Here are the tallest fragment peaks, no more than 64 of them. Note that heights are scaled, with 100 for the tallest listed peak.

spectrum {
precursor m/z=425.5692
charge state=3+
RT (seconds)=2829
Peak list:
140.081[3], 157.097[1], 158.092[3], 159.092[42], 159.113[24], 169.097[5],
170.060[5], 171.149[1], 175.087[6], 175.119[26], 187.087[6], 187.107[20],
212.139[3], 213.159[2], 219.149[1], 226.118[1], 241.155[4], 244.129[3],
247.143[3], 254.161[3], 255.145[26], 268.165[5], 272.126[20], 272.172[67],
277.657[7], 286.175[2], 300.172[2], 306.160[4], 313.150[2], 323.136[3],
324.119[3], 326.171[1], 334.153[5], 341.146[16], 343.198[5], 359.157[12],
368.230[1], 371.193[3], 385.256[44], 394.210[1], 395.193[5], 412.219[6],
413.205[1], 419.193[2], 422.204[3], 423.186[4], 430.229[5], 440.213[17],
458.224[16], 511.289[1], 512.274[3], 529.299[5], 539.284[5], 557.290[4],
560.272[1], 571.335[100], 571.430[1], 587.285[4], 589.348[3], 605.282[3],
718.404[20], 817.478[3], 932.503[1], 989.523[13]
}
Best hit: VSVGDVFWIPR (confidence 99%)
Calculated monoisotopic mass: 1273.6819 Da; Mass error: +3.0 ppm; Explained intensity: 85%; Backbone bonds with an ion: 9 of 10; Order not fixed by the main ion series: V1-S2
Ion assignments: 175.119 -> y1, 272.172 -> y2, 385.256 -> y3, 571.335 -> y4, 718.404 -> y5, 817.478 -> y6, 932.503 -> y7, 989.523 -> y8, 187.107 -> b2, 286.175 -> b3, 343.198 -> b4, 458.224 -> b5, 557.290 -> b6, 158.092 -> y1-NH3, 254.161 -> y2-H2O, 255.145 -> y2-NH3, 368.230 -> y3-NH3, 277.657 -> y4-NH3^2, 169.097 -> b2-H2O, 268.165 -> b3-H2O, 440.213 -> b5-H2O, 539.284 -> b6-H2O, 159.113 -> a2, 430.229 -> a5, 529.299 -> a6, 157.097 -> VG internal, 219.149 -> VF-CO internal, 226.118 -> SVG-H2O internal, 244.129 -> SVG internal, 247.143 -> VF internal, 272.126 -> VGD internal, 300.172 -> WI internal, 306.160 -> FW-CO internal, 334.153 -> FW internal, 359.157 -> SVGD internal, 371.193 -> VGDV internal, 419.193 -> GDVF internal, 159.092 -> immonium W

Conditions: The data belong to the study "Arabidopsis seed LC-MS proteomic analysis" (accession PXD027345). The sample was obtained from Arabidopsis thaliana. The sample: strain: Columbia-0; material: germinating seeds; genotype: wild type; extract: total protein, chloroform/methanol precipitation, tryptic digest. enzyme=trypsin. MS/MS on Q Exactive HF, fragmentation by HCD.